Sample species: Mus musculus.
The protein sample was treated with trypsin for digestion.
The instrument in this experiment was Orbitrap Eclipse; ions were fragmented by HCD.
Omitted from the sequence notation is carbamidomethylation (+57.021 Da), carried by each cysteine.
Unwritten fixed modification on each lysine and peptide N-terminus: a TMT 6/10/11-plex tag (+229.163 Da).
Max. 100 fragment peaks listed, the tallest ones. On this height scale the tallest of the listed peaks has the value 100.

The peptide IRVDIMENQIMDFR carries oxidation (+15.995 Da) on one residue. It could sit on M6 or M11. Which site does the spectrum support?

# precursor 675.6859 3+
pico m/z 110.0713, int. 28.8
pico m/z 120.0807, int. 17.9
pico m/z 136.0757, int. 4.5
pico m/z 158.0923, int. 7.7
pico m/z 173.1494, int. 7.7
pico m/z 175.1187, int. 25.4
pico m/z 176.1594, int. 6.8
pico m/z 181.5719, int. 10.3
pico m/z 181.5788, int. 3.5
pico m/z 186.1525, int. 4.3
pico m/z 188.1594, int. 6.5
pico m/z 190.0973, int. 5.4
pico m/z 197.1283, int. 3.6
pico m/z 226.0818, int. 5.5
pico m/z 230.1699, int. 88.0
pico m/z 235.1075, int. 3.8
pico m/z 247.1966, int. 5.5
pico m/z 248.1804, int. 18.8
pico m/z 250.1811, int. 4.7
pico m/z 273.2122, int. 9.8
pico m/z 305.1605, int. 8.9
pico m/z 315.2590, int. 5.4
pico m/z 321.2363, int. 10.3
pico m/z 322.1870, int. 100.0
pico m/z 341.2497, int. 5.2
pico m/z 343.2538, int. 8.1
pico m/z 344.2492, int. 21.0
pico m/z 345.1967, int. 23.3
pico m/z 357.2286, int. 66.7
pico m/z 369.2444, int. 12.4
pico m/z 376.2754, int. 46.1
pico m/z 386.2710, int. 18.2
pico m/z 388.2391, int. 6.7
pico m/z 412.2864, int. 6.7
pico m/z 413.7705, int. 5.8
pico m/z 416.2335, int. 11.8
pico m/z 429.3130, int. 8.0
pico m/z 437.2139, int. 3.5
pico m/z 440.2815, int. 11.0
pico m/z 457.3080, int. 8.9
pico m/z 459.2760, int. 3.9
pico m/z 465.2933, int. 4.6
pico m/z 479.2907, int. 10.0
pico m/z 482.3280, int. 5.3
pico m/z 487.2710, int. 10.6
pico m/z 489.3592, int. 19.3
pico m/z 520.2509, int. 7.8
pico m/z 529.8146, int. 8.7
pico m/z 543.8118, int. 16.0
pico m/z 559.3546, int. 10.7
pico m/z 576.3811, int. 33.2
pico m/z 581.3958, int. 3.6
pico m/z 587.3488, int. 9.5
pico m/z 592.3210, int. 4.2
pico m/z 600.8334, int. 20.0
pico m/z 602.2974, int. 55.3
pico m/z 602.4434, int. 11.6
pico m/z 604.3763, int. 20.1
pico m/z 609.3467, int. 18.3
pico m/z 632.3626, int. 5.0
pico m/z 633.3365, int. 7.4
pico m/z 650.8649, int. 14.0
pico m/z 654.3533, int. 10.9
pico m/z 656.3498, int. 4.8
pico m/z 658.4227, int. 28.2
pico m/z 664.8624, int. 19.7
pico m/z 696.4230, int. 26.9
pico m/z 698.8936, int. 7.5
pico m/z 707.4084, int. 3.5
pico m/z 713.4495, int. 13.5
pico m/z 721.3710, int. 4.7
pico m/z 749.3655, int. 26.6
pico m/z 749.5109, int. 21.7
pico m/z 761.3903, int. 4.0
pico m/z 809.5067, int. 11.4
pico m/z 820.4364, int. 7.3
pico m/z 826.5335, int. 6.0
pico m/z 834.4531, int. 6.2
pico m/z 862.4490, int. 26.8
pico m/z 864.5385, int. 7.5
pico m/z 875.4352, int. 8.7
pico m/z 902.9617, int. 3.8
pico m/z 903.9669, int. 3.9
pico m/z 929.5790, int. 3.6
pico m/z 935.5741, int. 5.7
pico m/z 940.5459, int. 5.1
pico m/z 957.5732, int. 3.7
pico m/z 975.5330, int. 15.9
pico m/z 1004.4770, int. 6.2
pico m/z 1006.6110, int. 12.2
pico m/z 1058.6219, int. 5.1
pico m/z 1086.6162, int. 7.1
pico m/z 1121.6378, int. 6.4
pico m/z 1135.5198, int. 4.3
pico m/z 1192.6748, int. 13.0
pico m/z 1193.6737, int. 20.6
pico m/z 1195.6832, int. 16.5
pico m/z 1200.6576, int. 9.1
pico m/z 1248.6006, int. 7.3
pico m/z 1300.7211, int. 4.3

There is a fit between b7²⁺ at 543.8118, b8²⁺ at 600.8334 and b9²⁺ at 664.8624 and M11, and none between b7²⁺ at 543.8118, b8²⁺ at 600.8334 and b9²⁺ at 664.8624 and M6. Site assignment: M11 (IRVDIMENQIM[Oxidation]DFR).

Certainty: high
Fragment matches: 175.12 (y1); 322.19 (y2); 437.21 (y3); 343.25 (b1); 250.18 (b2²⁺); 713.45 (b4); 357.23 (b4²⁺); 826.53 (b5); 413.77 (b5²⁺); 957.57 (b6); 479.29 (b6²⁺); 1086.62 (b7); 543.81 (b7²⁺); 1200.66 (b8); 600.83 (b8²⁺); 664.86 (b9²⁺); 158.09 (y1-NH3); 305.16 (y2-NH3); 520.25 (y4-CH4SO); 633.34 (y5-CH4SO); 761.39 (y6-CH4SO); 875.44 (y7-CH4SO); 1004.48 (y8-CH4SO); 1135.52 (y9-CH4SO); 1248.60 (y10-CH4SO); 482.33 (b2-NH3); 581.40 (b3-NH3); 696.42 (b4-NH3); 809.51 (b5-NH3); 940.55 (b6-NH3); 592.32 (b8-NH3²⁺); 656.35 (b9-NH3²⁺); 315.26 (a1); 929.58 (a6); 1058.62 (a7); 654.35 (prec-CH4SO³⁺); 120.08 (imm F); 230.17 (whole tag)
Further peaks fit a co-eluting peptide: DAADFLLK, 2+, precursor 675.90. Ions: 376.28 (y1); 416.23 (b2); 487.27 (b3); 489.36 (y2); 602.30 (b4); 602.44 (y3); 749.37 (b5); 749.51 (y4); 862.45 (b6); 864.54 (y5); 935.57 (y6); 975.53 (b7); 1006.61 (y7)